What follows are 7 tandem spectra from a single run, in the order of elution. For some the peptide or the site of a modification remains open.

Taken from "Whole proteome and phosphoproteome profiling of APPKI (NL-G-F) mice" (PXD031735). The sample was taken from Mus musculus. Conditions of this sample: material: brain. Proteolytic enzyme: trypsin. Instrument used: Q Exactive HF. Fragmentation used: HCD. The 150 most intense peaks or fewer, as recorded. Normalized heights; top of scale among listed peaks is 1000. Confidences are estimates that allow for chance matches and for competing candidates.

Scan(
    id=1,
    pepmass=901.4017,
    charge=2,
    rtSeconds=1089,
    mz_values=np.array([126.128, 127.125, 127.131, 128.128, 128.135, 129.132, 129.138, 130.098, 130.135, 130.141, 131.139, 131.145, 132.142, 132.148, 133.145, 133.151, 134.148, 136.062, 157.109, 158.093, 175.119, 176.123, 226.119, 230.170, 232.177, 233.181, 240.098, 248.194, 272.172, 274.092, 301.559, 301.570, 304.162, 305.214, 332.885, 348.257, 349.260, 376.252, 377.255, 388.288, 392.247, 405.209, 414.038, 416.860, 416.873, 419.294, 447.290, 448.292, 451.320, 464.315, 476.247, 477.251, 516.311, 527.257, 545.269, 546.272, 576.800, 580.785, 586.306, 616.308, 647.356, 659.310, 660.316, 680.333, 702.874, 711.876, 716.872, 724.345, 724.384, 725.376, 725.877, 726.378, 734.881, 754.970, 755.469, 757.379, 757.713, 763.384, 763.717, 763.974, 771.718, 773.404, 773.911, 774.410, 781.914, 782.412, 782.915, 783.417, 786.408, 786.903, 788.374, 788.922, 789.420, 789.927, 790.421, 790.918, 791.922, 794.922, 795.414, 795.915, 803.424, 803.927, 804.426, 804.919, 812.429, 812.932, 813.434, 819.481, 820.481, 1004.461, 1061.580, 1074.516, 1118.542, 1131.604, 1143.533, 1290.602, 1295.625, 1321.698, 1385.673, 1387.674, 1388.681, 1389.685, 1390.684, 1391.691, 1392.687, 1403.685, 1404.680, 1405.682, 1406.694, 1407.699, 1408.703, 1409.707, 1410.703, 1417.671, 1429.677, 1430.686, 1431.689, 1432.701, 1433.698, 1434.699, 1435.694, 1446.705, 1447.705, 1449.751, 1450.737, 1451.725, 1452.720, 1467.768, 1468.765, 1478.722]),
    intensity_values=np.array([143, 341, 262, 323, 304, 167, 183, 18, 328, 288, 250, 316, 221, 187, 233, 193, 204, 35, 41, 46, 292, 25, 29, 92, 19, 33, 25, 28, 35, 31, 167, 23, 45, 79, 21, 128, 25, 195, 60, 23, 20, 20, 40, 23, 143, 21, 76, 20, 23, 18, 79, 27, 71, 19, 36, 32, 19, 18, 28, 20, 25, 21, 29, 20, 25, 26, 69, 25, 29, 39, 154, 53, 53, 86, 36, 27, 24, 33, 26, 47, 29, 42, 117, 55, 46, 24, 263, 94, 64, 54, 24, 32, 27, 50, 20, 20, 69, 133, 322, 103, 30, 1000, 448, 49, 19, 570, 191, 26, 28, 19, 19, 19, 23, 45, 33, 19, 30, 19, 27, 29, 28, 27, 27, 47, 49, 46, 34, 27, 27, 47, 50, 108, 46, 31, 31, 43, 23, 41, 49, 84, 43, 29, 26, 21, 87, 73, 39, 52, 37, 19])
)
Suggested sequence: [+304.2071]-AAS[+79.9663]FRQNS[+79.9663]ATER
Confidence in the match: near certain, 99%
Competing matches: none in contention
Bond coverage: 6 of 11
Neutral mass: 1800.789 Da
Order not fixed by the main ion series: S3-S8
Labelled peaks:
reporter: 126.128
reporter: 127.125
reporter: 127.131
reporter: 128.128
reporter: 128.135
reporter: 129.132
reporter: 129.138
reporter: 130.135
reporter: 130.141
reporter: 131.139
reporter: 131.145
reporter: 132.142
reporter: 132.148
reporter: 133.145
reporter: 133.151
reporter: 134.148
y1-H2O: 157.109
y1-NH3: 158.093
y1: 175.119
y1 13C: 176.123
y2: 304.162
tag ion: 305.214
a1: 348.257
a1 13C: 349.260
b1: 376.252
b1 13C: 377.255
y3: 405.209
a2: 419.294
b2: 447.290
b2 13C: 448.292
y4: 476.247
y4 13C: 477.251
b3-H3PO4: 516.311
y5-H3PO4: 545.269
y6-H3PO4: 659.310
b5-H3PO4: 819.481
b5-H3PO4 13C: 820.481
b7-H3PO4: 1061.580

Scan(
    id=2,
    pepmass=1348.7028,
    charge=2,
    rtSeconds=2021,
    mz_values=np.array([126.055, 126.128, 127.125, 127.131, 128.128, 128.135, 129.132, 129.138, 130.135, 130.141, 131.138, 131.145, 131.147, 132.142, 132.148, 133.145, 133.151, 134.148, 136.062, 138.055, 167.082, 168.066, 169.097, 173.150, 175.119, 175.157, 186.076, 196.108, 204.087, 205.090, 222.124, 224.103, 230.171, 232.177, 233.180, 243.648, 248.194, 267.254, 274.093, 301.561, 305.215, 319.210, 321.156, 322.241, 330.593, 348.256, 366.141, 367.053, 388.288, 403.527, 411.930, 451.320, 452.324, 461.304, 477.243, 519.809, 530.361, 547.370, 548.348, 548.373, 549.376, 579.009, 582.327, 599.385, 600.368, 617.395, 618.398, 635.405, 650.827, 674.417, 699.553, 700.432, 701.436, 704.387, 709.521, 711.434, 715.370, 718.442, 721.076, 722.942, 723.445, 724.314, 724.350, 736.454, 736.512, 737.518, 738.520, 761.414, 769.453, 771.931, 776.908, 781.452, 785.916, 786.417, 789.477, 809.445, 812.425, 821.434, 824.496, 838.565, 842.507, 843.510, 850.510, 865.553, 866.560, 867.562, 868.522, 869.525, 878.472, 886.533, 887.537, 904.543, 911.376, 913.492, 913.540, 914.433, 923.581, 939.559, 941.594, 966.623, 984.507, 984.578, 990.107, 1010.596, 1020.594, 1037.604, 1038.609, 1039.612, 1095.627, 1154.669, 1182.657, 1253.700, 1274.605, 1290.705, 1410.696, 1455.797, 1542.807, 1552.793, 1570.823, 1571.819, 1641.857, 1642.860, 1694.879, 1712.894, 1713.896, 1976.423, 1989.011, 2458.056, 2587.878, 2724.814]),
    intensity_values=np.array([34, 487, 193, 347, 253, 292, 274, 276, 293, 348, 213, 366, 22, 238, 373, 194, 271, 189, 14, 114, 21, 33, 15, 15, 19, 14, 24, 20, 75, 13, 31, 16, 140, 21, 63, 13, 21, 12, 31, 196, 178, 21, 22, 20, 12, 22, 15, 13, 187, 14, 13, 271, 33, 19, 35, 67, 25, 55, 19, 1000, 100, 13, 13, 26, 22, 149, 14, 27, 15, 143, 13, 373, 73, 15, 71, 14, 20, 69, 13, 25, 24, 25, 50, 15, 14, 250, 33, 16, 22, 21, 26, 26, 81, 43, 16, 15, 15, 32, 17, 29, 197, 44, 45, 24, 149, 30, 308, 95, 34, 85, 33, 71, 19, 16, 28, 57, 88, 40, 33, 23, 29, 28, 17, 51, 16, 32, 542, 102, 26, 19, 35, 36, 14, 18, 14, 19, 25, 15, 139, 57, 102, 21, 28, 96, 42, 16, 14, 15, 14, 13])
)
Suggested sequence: [+304.2071]-K[+304.2071]EGDGSATTDAAPATS[+79.9663]PK[+304.2071]
Confidence in the match: near certain, 98%
Competing matches: none in contention
Bond coverage: 14 of 17
Neutral mass: 2695.391 Da
Order not fixed by the main ion series: P13-T15
Labelled peaks:
reporter: 126.128
reporter: 127.125
reporter: 127.131
reporter: 128.128
reporter: 128.135
reporter: 129.132
reporter: 129.138
reporter: 130.135
reporter: 130.141
reporter: 131.138
reporter: 131.145
reporter: 131.147
reporter: 132.142
reporter: 132.148
reporter: 133.145
reporter: 133.151
reporter: 134.148
internal AP: 169.097
tag ion: 305.215
y1: 451.320
y1 13C: 452.324
y2-H2O: 530.361
y2: 548.373
y2 13C: 549.376
y3-H3PO4: 617.395
y3-H3PO4 13C: 618.398
a1: 709.521
y3: 715.370
y4-H3PO4: 718.442
b1: 737.518
b1 13C: 738.520
b10-H2O^2: 776.908
b10^2: 785.916
b10^2 13C: 786.417
y5-H3PO4: 789.477
b11-H2O^2: 812.425
b11^2: 821.434
a2: 838.565
b2: 866.560
b2 13C: 867.562
y6-H3PO4: 886.533
y6-H3PO4 13C: 887.537
b3: 923.581
y6: 984.507
b4-H2O: 1020.594
b4: 1038.609
b4 13C: 1039.612
b5: 1095.627
a6: 1154.669
b6: 1182.657
b7: 1253.700
b9: 1455.797
b10: 1570.823
b10 13C: 1571.819
b11: 1641.857
b11 13C: 1642.860
b12-H2O: 1694.879
b12: 1712.894
b12 13C: 1713.896

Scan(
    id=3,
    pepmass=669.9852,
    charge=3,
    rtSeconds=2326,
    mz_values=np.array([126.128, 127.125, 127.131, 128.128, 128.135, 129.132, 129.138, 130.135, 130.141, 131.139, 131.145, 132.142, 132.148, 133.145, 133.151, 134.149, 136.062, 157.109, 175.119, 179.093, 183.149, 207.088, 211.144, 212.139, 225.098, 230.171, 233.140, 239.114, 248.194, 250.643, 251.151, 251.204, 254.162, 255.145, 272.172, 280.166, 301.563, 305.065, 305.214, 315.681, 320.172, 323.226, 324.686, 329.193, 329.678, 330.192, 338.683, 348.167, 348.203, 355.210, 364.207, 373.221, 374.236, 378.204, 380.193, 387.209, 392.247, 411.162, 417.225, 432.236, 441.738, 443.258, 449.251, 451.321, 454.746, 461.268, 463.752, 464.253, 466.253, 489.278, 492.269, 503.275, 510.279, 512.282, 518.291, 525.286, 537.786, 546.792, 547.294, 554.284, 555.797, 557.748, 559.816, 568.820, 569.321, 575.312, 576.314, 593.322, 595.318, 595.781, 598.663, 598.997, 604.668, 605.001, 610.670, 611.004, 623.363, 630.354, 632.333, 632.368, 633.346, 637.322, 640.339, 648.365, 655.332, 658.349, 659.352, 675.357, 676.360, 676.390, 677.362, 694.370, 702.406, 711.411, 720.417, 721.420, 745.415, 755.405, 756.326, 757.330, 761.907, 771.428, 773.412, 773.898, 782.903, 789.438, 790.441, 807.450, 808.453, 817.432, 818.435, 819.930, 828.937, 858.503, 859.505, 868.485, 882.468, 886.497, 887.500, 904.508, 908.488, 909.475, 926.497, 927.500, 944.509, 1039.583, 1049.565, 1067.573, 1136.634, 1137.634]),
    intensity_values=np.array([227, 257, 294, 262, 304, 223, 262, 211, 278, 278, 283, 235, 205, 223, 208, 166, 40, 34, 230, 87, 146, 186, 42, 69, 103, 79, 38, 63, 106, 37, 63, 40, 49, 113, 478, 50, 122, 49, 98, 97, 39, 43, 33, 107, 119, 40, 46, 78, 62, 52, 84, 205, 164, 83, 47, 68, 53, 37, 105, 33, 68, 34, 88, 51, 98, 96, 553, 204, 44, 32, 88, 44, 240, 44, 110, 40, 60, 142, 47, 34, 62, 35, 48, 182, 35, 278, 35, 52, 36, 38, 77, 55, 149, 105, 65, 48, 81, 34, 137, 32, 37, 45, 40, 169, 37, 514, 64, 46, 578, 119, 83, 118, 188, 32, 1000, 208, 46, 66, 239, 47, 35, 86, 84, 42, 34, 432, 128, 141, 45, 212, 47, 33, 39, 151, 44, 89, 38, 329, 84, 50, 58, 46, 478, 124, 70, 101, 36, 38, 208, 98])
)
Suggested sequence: [+304.2071]-SS[+79.9663]GGTPLHS[+79.9663]PLHTPR
Confidence in the match: toss-up, 50%
Competing matches: [+304.2071]-SSGGT[+79.9663]PLHS[+79.9663]PLHTPR (long shot, 25%); [+304.2071]-S[+79.9663]SGGTPLHS[+79.9663]PLHTPR (long shot, 20%)
Neutral mass: 2006.934 Da
Labelled peaks, taking the likeliest candidate:
reporter: 126.128
reporter: 127.125
reporter: 127.131
reporter: 128.128
reporter: 128.135
reporter: 129.132
reporter: 129.138
reporter: 130.135
reporter: 130.141
reporter: 131.139
reporter: 131.145
reporter: 132.142
reporter: 132.148
reporter: 133.145
reporter: 133.151
reporter: 134.149
y1-H2O: 157.109
y1: 175.119
internal PL-CO: 183.149
internal PL: 211.144
internal HT: 239.114
internal LH: 251.151
y2-H2O: 254.162
y2-NH3: 255.145
y2: 272.172
internal HS[+79.9663]: 305.065
tag ion: 305.214
internal PLH: 348.203
y3-H2O: 355.210
y3: 373.221
b1: 392.247
internal TPLH: 449.251
b2-H3PO4: 461.268
y8-H3PO4^2: 463.752
y8-H3PO4^2 13C: 464.253
y4-H2O: 492.269
y4: 510.279
b8-H3PO4^2: 512.282
b3-H3PO4: 518.291
y10-H3PO4^2: 568.820
y10-H3PO4^2 13C: 569.321
b4-H3PO4: 575.312
b4-H3PO4 13C: 576.314
b9-H3PO4^2: 595.781
y5: 623.363
precursor-H3PO4^3: 637.322
b5-H3PO4: 676.360
b5-H3PO4 13C: 677.362
y6-H2O: 702.406
y6: 720.417
y6 13C: 721.420
b5-H2O: 756.326
b5-H2O 13C: 757.330
b6-H3PO4: 773.412
y7-H3PO4: 789.438
y7-H3PO4 13C: 790.441
b7-H3PO4: 886.497
b7-H3PO4 13C: 887.500
y8-H3PO4: 926.497
y8-H3PO4 13C: 927.500
y9-H3PO4: 1039.583
y10-H3PO4: 1136.634
y10-H3PO4 13C: 1137.634

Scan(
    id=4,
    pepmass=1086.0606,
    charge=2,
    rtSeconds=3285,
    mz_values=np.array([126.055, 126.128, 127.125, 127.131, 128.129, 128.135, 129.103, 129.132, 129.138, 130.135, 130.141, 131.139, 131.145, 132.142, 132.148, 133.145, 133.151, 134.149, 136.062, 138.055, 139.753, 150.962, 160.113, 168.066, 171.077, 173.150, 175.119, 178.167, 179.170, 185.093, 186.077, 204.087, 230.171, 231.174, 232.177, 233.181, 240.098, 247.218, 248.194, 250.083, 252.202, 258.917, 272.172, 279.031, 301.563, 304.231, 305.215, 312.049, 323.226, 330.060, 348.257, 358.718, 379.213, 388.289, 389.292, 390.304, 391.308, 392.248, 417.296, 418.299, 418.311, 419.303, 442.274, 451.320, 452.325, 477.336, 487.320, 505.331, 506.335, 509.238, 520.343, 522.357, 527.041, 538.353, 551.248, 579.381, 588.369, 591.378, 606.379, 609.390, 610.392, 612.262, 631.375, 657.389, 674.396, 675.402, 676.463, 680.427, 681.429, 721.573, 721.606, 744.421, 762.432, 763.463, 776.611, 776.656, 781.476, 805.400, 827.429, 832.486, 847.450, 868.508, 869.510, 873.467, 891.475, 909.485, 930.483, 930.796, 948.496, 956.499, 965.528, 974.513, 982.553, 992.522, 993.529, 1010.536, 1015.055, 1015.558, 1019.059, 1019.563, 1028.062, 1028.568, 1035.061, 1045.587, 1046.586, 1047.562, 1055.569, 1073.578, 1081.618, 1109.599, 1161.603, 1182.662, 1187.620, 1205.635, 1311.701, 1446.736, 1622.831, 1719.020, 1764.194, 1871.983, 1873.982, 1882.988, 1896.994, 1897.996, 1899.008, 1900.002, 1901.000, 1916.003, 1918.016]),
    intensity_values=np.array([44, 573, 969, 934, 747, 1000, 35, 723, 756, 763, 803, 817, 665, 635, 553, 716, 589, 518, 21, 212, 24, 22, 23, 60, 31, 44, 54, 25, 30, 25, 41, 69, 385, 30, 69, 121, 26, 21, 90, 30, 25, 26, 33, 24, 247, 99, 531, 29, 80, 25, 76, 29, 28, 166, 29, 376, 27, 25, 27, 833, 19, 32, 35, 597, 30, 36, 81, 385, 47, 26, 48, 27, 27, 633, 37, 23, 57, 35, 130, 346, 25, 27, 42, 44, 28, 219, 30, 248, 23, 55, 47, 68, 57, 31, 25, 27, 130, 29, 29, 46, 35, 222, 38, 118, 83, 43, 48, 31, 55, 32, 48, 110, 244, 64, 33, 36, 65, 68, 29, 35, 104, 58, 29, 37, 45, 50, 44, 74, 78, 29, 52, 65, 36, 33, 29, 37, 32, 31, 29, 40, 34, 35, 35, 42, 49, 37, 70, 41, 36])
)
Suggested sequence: [+304.2071]-LSTS[+79.9663]SETVNSTAASK[+304.2071]
Confidence in the match: likely, 65%
Competing matches: [+304.2071]-LSTSS[+79.9663]ETVNSTAASK[+304.2071] (long shot, 30%)
Neutral mass: 2170.107 Da
Labelled peaks, taking the likeliest candidate:
reporter: 126.128
reporter: 127.125
reporter: 127.131
reporter: 128.129
reporter: 128.135
reporter: 129.132
reporter: 129.138
reporter: 130.135
reporter: 130.141
reporter: 131.139
reporter: 131.145
reporter: 132.142
reporter: 132.148
reporter: 133.145
reporter: 133.151
reporter: 134.149
tag ion: 305.215
a1: 390.304
a1 13C: 391.308
b1: 418.299
b1 13C: 419.303
y1: 451.320
y1 13C: 452.325
a2: 477.336
b2-H2O: 487.320
b2: 505.331
b2 13C: 506.335
y2-H2O: 520.343
y2: 538.353
b3-H2O: 588.369
y3-H2O: 591.378
b3: 606.379
y3: 609.390
y3 13C: 610.392
b4-H3PO4: 675.402
y4: 680.427
y4 13C: 681.429
b5-H3PO4: 762.432
y5-H2O: 763.463
y5: 781.476
y6: 868.508
y6 13C: 869.510
b6-H3PO4: 891.475
y7-NH3: 965.528
y7: 982.553
b7-H3PO4: 992.522
b7-H3PO4 13C: 993.529
y8: 1081.618
y9: 1182.662
b9-H3PO4: 1205.635
y10: 1311.701
b14-H3PO4: 1622.831

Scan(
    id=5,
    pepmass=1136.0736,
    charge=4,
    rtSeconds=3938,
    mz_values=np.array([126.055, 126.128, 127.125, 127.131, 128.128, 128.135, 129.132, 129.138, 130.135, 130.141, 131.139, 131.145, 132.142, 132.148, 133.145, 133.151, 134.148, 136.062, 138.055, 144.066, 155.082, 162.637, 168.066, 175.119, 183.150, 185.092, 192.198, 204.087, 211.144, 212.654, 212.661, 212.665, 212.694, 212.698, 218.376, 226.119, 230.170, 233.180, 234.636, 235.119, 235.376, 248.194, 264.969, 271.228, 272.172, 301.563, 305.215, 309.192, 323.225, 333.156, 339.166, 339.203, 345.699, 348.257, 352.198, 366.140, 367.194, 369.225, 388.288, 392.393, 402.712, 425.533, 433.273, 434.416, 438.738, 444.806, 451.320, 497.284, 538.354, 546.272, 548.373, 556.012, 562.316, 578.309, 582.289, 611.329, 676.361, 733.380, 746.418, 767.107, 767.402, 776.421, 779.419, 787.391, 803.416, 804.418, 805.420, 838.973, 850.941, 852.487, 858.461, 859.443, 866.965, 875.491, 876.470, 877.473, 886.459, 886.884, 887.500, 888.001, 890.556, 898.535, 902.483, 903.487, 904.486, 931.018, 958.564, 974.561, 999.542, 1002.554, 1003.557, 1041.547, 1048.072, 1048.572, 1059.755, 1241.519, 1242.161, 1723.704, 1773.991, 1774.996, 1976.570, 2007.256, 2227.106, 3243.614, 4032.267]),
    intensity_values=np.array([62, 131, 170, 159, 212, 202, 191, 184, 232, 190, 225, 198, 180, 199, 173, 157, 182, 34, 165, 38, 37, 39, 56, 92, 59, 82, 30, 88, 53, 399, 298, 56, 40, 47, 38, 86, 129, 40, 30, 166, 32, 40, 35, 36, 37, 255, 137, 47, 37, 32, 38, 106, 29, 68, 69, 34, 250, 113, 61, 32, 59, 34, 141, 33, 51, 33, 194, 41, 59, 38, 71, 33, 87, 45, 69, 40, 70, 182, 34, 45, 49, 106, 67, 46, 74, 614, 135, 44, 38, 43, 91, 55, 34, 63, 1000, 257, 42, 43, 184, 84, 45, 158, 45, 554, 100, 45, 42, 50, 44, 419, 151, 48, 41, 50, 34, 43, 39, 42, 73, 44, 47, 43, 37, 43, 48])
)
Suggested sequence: [+304.2071]-QENGAVVPLQAGDGEEGPAPQPHSPPSTK[+304.2071]T[+79.9663]PPANGAPPR
Confidence in the match: toss-up, 50%
Competing matches: [+304.2071]-QENGAVVPLQAGDGEEGPAPQPHSPPS[+79.9663]TK[+304.2071]TPPANGAPPR (long shot, 30%); [+304.2071]-QENGAVVPLQAGDGEEGPAPQPHSPPST[+79.9663]K[+304.2071]TPPANGAPPR (long shot, 15%)
Neutral mass: 4540.265 Da
Labelled peaks, taking the likeliest candidate:
reporter: 126.128
reporter: 127.125
reporter: 127.131
reporter: 128.128
reporter: 128.135
reporter: 129.132
reporter: 129.138
reporter: 130.135
reporter: 130.141
reporter: 131.139
reporter: 131.145
reporter: 132.142
reporter: 132.148
reporter: 133.145
reporter: 133.151
reporter: 134.148
internal GP: 155.082
y1: 175.119
internal PL-CO: 183.150
internal SP: 185.092
internal PL: 211.144
internal PQ: 226.119
internal PH: 235.119
y2: 272.172
tag ion: 305.215
internal PLQ: 339.203
y3-NH3: 352.198
y3: 369.225
b1: 433.273
y9^2: 438.738
y5: 497.284
b2: 562.316
internal PLQAGD: 582.289
y6: 611.329
b3: 676.361
b4: 733.380
a5: 776.421
y8: 779.419
b5-NH3: 787.391
b5: 804.418
b5 13C: 805.420
y14-H3PO4^2: 838.973
y9-NH3: 859.443
a6: 875.491
y9: 876.470
y9 13C: 877.473
b6-NH3: 886.459
y15-H3PO4^2: 887.500
y15-H3PO4^2 13C: 888.001
b6: 903.487
b6 13C: 904.486
y16-H3PO4^2: 931.018
a7: 974.561
y17-H3PO4^2: 999.542
b7: 1002.554
b7 13C: 1003.557
y18-H3PO4^2: 1048.072
y18-H3PO4^2 13C: 1048.572
y15-H3PO4: 1773.991
y15-H3PO4 13C: 1774.996

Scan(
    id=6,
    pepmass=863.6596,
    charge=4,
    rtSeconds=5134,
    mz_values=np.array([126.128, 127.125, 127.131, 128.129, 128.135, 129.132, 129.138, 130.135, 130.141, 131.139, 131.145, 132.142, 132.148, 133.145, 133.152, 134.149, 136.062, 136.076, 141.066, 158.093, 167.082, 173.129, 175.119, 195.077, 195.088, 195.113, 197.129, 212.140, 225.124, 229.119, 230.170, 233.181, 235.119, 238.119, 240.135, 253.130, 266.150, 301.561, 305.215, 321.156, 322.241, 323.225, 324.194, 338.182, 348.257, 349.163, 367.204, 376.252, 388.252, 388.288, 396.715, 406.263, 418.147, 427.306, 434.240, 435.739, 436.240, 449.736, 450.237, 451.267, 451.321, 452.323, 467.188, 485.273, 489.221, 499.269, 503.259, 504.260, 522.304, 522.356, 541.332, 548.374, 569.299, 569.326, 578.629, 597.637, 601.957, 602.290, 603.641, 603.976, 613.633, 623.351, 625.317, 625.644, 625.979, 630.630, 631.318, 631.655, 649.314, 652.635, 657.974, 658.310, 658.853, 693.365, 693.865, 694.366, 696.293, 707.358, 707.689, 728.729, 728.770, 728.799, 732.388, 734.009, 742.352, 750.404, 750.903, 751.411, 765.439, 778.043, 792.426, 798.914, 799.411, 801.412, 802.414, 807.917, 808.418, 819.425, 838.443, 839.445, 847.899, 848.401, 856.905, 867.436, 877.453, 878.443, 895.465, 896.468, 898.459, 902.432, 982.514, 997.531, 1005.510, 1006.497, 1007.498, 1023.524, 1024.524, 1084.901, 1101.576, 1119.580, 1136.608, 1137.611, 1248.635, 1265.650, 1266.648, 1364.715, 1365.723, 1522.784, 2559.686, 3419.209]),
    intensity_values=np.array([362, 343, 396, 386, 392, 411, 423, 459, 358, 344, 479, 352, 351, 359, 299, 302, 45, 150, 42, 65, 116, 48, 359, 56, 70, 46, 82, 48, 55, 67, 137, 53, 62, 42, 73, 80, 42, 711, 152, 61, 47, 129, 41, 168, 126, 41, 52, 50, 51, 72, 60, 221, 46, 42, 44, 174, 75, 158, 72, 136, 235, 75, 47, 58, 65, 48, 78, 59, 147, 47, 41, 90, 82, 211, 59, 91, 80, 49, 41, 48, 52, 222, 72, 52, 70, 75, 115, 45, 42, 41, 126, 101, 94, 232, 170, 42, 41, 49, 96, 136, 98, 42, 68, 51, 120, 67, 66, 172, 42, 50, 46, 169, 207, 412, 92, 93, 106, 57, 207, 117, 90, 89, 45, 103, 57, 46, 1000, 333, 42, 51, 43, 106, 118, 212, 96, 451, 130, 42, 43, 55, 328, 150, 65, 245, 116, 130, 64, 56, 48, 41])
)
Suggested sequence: [+304.2071]-TYYS[+79.9663]PVYRS[+79.9663]PNHGTVELQGSQTALYR
Confidence in the match: very likely, 95%
Competing matches: none in contention
Bond coverage: 16 of 25
Neutral mass: 3450.609 Da
Order not fixed by the main ion series: S4-H12, G13-T14
Labelled peaks:
reporter: 126.128
reporter: 127.125
reporter: 127.131
reporter: 128.129
reporter: 128.135
reporter: 129.132
reporter: 129.138
reporter: 130.135
reporter: 130.141
reporter: 131.139
reporter: 131.145
reporter: 132.142
reporter: 132.148
reporter: 133.145
reporter: 133.152
reporter: 134.149
Imm-Y: 136.076
y1-NH3: 158.093
y1: 175.119
internal HG: 195.088
internal PV: 197.129
internal VE: 229.119
tag ion: 305.215
y2-NH3: 321.156
y2: 338.182
internal PNH: 349.163
y6-H2O^2: 367.204
b1: 406.263
y3-NH3: 434.240
y3: 451.267
y9-H2O^2: 503.259
y4: 522.304
a2: 541.332
b2: 569.326
y5: 623.351
b8-H3PO4^2: 658.853
b3: 732.388
b9-H3PO4^2: 742.352
y6: 751.411
b4-H3PO4: 801.412
b4-H3PO4 13C: 802.414
y7: 838.443
y7 13C: 839.445
b11-H3PO4^2: 847.899
b11-H3PO4^2 13C: 848.401
y8-H2O: 877.453
y8-NH3: 878.443
y8: 895.465
y8 13C: 896.468
b5-H3PO4: 898.459
b6-H3PO4: 997.531
y9-H2O: 1005.510
y9-NH3: 1006.497
y9-NH3 13C: 1007.498
y9: 1023.524
y9 13C: 1024.524
y10-NH3: 1119.580
y10: 1136.608
y10 13C: 1137.611
y11: 1265.650
y11 13C: 1266.648
y12: 1364.715
y12 13C: 1365.723
y14: 1522.784

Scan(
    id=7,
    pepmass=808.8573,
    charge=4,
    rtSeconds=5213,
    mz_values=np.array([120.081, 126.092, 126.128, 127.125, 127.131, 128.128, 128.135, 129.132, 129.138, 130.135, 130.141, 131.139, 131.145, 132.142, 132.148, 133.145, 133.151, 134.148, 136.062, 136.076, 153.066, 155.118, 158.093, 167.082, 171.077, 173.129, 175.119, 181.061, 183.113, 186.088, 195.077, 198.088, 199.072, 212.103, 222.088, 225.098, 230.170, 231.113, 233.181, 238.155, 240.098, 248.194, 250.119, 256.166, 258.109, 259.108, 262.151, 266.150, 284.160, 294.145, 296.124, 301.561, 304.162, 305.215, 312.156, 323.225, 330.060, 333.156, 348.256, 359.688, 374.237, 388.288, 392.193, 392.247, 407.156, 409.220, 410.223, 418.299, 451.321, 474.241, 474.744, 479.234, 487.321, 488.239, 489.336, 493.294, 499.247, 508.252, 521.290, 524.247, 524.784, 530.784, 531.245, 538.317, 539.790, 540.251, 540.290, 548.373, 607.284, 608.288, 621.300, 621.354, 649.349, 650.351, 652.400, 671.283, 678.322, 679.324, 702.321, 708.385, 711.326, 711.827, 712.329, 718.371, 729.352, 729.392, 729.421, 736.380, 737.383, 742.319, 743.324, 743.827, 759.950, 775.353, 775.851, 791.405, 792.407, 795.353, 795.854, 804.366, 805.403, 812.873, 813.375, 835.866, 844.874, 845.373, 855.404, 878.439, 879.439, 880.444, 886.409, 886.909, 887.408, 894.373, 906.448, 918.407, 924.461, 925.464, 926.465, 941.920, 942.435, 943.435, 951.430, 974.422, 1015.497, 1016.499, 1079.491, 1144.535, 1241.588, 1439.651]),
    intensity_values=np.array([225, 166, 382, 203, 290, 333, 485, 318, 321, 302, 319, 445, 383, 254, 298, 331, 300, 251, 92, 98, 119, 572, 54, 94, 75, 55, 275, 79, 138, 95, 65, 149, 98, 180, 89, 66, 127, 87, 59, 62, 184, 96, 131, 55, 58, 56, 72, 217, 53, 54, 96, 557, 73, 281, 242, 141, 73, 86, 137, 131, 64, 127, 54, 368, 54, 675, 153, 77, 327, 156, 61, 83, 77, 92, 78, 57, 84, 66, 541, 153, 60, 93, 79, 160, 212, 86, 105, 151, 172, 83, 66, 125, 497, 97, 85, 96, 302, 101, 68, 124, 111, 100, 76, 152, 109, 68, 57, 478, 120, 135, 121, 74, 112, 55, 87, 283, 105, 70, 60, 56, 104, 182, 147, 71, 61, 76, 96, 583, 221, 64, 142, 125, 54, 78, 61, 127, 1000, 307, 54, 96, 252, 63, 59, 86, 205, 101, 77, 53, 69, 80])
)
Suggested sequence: [+304.2071]-SEQSSM[+15.9949]SIEFGQES[+79.9663]PEHSLAM[+15.9949]DFSR
Confidence in the match: very likely, 85%
Competing matches: none in contention
Bond coverage: 13 of 24
Neutral mass: 3231.400 Da
Order not fixed by the main ion series: S5-E16
Labelled peaks:
Imm-F: 120.081
reporter: 126.128
reporter: 127.125
reporter: 127.131
reporter: 128.128
reporter: 128.135
reporter: 129.132
reporter: 129.138
reporter: 130.135
reporter: 130.141
reporter: 131.139
reporter: 131.145
reporter: 132.142
reporter: 132.148
reporter: 133.145
reporter: 133.151
reporter: 134.148
y1-NH3: 158.093
y1: 175.119
y2: 262.151
tag ion: 305.215
internal FGQ: 333.156
y3-NH3: 392.193
b1: 392.247
y3: 409.220
y3 13C: 410.223
a2: 493.294
y9-CH4SO^2: 508.252
b2: 521.290
y4: 524.247
y9-H2O^2: 531.245
y9^2: 540.251
y5-CH4SO: 607.284
y5-CH4SO 13C: 608.288
a3: 621.354
b3: 649.349
b3 13C: 650.351
y5: 671.283
y6-CH4SO: 678.322
y6-CH4SO 13C: 679.324
a4: 708.385
b4-H2O: 718.371
b4: 736.380
b4 13C: 737.383
y6: 742.319
y6 13C: 743.324
y7-CH4SO: 791.405
y7-CH4SO 13C: 792.407
b5-H2O: 805.403
y15-H3PO4^2: 844.874
y15-H3PO4^2 13C: 845.373
y7: 855.404
y8-CH4SO: 878.439
y8-CH4SO 13C: 879.439
y8-CH4SO 13C2: 880.444
b6-CH4SO: 906.448
y16-H3PO4^2: 918.407
y8: 942.435
y8 13C: 943.435
y9-CH4SO: 1015.497
y9-CH4SO 13C: 1016.499
y9: 1079.491
y10-CH4SO: 1144.535
y11-CH4SO: 1241.588